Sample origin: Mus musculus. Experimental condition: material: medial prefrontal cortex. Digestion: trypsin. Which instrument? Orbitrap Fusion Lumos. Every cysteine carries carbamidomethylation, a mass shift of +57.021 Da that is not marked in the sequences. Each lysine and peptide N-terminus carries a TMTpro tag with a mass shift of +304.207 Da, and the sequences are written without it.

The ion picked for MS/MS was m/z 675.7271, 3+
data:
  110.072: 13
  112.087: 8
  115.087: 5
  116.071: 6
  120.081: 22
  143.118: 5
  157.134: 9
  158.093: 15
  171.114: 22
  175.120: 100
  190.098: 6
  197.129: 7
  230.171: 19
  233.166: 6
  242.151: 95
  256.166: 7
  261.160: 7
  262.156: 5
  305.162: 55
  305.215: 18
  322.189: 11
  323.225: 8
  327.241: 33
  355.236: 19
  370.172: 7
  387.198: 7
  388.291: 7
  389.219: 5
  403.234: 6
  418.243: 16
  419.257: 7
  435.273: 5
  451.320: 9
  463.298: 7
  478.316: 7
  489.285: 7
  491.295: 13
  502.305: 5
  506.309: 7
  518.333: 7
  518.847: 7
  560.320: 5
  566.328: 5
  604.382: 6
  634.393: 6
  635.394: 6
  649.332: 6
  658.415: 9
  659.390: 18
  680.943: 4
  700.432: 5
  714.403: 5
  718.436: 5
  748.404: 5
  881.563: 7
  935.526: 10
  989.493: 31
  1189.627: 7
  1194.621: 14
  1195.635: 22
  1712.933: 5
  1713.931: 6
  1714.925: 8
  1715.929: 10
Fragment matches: Imm-R-NH3 = 112.087, Imm-F = 120.081, y_1-NH3 = 158.093, y_1 = 175.120, intact tag = 305.215, y_3-NH3 = 370.172, y_3 = 387.198, a_1 = 463.298, b_1 = 491.295, b_3^2+ = 518.847, b_2 = 604.382, b_7^2+ = 680.943, y_9 = 989.493
Leading candidate: WLKPGGLMFPDR
Reliability: secure, 99%
Elemental formula: C83[13C]14H151N19[15N]4O21S; Intensity explained: 29%; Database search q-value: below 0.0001; From protein: Protein arginine N-methyltransferase 8 (Prmt8, Q6PAK3); Position in protein: 207-218; Organism: Mus musculus; Residues the ladder does not order: P4-L7, M8-F9, P10-D11